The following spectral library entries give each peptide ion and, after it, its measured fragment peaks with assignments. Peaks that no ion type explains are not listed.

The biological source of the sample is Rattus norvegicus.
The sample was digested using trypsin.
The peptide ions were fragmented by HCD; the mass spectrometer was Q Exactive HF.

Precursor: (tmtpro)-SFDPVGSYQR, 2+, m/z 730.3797
120.081	4	imm. F
136.076	15	imm. Y
157.109	2	y1-18
158.093	7	y1-17
169.134	8	internal PV-28
175.119	25	y1
185.092	2	internal DP-28
197.129	5	internal PV
213.087	2	internal DP
254.150	2	internal PVG
286.151	6	y2-17
290.114	2	internal GSY-18
292.129	4	internal YQ
303.178	3	y2
305.215	18	whole tag
308.124	1	internal GSY
341.182	3	internal PVGS
364.252	3	a1
392.247	10	b1
436.183	2	internal GSYQ
449.215	2	y3-17
466.241	1	y3
504.246	2	internal PVGSY
539.316	2	b2
553.273	2	y4
593.269	3	y5-17
610.294	3	y5
632.303	4	internal PVGSYQ
654.343	24	b3
751.395	2	b4
788.406	6	y7-18
789.388	8	y7-17
806.416	100	y7
Confidence: 99%